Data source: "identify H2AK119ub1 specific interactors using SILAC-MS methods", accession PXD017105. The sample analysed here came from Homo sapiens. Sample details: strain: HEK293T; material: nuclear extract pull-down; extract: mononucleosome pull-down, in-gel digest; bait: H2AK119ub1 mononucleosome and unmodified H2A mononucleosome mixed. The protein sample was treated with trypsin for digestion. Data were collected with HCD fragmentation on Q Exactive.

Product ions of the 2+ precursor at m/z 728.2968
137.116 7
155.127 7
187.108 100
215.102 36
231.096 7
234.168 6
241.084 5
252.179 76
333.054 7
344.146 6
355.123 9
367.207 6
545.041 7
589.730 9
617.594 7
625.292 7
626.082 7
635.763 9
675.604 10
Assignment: DVEEDNEEEDPK(+8.01)
Posterior probability: 99%
Modifications: a heavy SILAC label on K12
Theoretical neutral mass: 1454.5776 Da
Error: +1.0 ppm
Explained intensity: 77%
Stretches of unproven order: D1-V2, E4-E7
Annotation:
mz,ion
137.116,y1-H2O
155.127,y1
187.108,a2
215.102,b2
234.168,y2-H2O
252.179,y2
344.146,b3
367.207,y3
625.292,y5